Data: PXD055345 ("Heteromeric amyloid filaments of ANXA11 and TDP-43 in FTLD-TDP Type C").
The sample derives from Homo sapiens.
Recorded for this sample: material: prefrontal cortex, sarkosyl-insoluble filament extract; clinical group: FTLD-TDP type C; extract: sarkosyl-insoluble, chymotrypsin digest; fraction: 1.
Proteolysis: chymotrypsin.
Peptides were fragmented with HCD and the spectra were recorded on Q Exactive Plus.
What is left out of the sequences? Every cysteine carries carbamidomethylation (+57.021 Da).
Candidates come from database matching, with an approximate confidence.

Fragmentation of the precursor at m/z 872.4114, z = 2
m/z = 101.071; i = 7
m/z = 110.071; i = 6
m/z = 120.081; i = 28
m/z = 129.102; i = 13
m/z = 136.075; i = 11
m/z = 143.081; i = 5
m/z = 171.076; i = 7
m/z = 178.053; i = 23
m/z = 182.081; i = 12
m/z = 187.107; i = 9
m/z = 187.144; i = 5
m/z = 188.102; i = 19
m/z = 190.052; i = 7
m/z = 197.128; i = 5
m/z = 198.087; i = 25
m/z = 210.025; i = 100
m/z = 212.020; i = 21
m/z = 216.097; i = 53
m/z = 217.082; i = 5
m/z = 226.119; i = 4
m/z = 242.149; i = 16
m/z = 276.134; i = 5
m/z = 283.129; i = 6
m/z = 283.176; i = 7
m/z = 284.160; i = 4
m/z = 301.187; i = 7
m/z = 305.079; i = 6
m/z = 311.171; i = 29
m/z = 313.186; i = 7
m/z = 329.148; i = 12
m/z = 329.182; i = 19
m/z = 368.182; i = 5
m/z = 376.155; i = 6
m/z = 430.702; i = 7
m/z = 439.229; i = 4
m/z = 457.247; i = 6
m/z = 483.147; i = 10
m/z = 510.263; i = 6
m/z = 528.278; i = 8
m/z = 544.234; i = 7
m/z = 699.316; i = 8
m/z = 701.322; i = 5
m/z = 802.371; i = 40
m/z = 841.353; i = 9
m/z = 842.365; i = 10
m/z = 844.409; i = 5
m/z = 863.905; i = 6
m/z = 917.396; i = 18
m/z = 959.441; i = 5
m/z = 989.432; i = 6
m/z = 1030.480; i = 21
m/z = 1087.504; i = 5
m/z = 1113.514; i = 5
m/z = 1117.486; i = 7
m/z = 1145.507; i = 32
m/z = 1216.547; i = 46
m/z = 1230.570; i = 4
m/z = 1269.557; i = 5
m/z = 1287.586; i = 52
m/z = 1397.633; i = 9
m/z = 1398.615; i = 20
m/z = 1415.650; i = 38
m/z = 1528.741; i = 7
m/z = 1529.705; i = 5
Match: NTIQAADIDTRSEFY [99%]
Chemical formula: C75H114N20O28
Monoisotopic mass: 1742.8111 Da
Mass error: -1.7 ppm
Matched intensity: 60%
Backbone bonds with an ion: 11 of 14
Observed mass: 1742.808 Da
Order not shown by the fragments: N1-T2, R11-E13
Assignments:
imm Q	101.071
imm F	120.081
imm Y	136.075
AA internal	143.081
y1+	182.081
a2+	188.102
b2-H2O+	198.087
b2+	216.097
DT internal	217.082
IQ internal	242.149
a3+	301.187
b3-H2O+	311.171
IQA internal	313.186
y2+	329.148
b3+	329.182
b4-H2O+	439.229
b5-H2O+	510.263
b5+	528.278
y12-H2O++	699.316
y5+	701.322
y6+	802.371
precursor-NH3++	863.905
y7+	917.396
y8+	1030.480
y9+	1145.507
y10+	1216.547
y11-H2O+	1269.557
y11+	1287.586
y12-H2O+	1397.633
y12-NH3+	1398.615
y13+	1528.741